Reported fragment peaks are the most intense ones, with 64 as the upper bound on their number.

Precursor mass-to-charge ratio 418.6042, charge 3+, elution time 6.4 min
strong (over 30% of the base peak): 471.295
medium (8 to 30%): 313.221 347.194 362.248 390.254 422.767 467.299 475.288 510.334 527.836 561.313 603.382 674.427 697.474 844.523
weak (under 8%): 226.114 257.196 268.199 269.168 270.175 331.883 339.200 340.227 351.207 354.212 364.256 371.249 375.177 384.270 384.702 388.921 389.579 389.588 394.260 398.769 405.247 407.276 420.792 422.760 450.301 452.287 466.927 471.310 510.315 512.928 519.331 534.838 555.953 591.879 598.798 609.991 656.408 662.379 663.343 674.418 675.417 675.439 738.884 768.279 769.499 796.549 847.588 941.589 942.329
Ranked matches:
1. AKLPGIAKKKAE, probability 99%
Mods: none | Precursor mass error: +3.2 ppm | Bonds covered: 9 of 11 | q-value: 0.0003 | Species: Mus musculus | Observed mass: 1252.791 Da
Marked peaks: 257.196 is internal KK | 313.221 is b3 | 347.194 is y3 | 390.254 is b8++ | 394.260 is y7++ | 422.767 is y8++ | 467.299 is b5 | 471.295 is y9++ | 475.288 is y4 | 519.331 is y10-NH3++ | 527.836 is y10++ | 591.879 is y11++ | 603.382 is y5 | 656.408 is y6-H2O | 674.418 is y6 | 769.499 is y7-H2O | 844.523 is y8 | 941.589 is y9

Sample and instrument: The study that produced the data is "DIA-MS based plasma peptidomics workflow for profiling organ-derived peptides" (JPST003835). Sampled organism(s): Mus musculus. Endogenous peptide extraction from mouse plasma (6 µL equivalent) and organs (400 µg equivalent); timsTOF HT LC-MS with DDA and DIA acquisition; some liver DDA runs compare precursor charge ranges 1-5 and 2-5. No enzymatic digestion preceded the measurement of these peptides. Source instrument: timsTOF HT.